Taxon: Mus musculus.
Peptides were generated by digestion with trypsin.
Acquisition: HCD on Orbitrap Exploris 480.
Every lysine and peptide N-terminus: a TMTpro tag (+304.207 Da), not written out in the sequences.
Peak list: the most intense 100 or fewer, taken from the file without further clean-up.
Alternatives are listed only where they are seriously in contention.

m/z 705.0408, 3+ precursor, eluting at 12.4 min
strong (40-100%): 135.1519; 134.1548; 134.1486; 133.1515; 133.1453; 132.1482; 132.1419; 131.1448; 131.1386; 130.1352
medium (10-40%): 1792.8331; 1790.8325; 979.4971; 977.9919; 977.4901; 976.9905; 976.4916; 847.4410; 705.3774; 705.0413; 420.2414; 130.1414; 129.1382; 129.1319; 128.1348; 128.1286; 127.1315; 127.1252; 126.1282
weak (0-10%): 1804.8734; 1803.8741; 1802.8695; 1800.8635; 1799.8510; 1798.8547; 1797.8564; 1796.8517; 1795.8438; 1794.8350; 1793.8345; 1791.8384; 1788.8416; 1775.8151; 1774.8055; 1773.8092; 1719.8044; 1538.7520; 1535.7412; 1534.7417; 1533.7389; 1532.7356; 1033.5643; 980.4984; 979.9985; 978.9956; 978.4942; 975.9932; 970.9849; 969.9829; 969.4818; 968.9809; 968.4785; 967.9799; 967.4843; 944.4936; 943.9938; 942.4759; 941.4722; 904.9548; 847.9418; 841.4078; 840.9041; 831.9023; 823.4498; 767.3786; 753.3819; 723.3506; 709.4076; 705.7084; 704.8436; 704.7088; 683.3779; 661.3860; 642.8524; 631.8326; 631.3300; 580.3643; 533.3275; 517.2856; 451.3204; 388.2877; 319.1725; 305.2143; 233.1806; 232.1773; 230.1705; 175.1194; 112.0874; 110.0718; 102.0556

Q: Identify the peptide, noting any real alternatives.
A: DLQTRDEQNEEK (confidence 0.99)

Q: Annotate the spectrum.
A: [(102.0556, "immonium E"), (112.0874, "immonium R-NH3"), (126.1282, "tag reporter"), (127.1252, "tag reporter"), (127.1315, "tag reporter"), (128.1286, "tag reporter"), (128.1348, "tag reporter"), (129.1319, "tag reporter"), (129.1382, "tag reporter"), (130.1352, "tag reporter"), (130.1414, "tag reporter"), (131.1386, "tag reporter"), (131.1448, "tag reporter"), (132.1419, "tag reporter"), (132.1482, "tag reporter"), (133.1453, "tag reporter"), (133.1515, "tag reporter"), (134.1486, "tag reporter"), (134.1548, "tag reporter"), (135.1519, "tag reporter"), (305.2143, "whole tag"), (420.2414, "b1"), (451.3204, "y1"), (517.2856, "b6 2+"), (533.3275, "b2"), (580.3643, "y2"), (661.3860, "b3"), (705.0413, "prec 3+"), (705.3774, "prec 3+ iso1"), (705.7084, "prec 3+ iso2"), (709.4076, "y3"), (767.3786, "b10 2+"), (823.4498, "y4"), (831.9023, "b11 2+"), (847.4410, "y11 2+"), (847.9418, "y11 2+ iso1"), (1033.5643, "b6"), (1533.7389, "b10"), (1534.7417, "b10 iso1"), (1535.7412, "b10 iso2")]

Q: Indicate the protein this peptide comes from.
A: Myosin-10 (Myh10, Q61879), residues 1579 to 1590.

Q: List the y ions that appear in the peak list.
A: y1, y2, y3, y4 and y11.